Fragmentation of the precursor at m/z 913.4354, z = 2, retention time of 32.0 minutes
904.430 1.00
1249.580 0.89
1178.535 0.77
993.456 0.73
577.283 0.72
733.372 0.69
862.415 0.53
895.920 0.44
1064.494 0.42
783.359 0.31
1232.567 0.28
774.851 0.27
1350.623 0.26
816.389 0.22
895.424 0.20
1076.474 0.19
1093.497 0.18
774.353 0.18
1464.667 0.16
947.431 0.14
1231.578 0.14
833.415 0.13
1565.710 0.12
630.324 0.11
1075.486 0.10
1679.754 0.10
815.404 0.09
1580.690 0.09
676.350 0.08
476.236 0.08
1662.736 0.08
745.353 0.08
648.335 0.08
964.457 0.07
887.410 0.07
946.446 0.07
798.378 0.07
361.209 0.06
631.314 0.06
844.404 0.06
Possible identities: {"IFTNTANAMEGVTDDVK": "99%"}
PTMs: none
Error: -0.1 ppm
Backbone bonds with an ion: 13 of 16
Stretches of unproven order: I1-F2, N4-A6
Ions assigned: y3 361.21; y4 476.24; y5 577.28; y6 676.35; y7 733.37; y8 862.42; y9 993.46; y10 1064.49; y11 1178.54; y14 1464.67; y15 1565.71; y15^2 783.36; b6 648.34; b8 833.42; b9 964.46; b10 1093.50; b12 1249.58; b15 1580.69; b16 1679.75; y8-H2O 844.40; y15-H2O^2 774.35; y15-NH3^2 774.85; b6-H2O 630.32; b6-NH3 631.31; b7-NH3 745.35; b8-H2O 815.40; b8-NH3 816.39; b9-H2O 946.45; b9-NH3 947.43; b10-H2O 1075.49; b10-NH3 1076.47; b12-H2O 1231.58; b12-NH3 1232.57; b16-NH3 1662.74; parent-H2O^2 904.43

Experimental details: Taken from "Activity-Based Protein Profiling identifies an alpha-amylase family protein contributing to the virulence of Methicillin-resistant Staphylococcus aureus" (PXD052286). The sample was obtained from Staphylococcus aureus. Sample conditions: strain: USA300 JE2; material: cells; medium: tryptic soy agar with 100 mM MgCl2; time: 24 h growth; extract: streptavidin enrichment of probe-labelled proteins. Cleavage enzyme: trypsin. Data were collected with CID fragmentation on LTQ Orbitrap.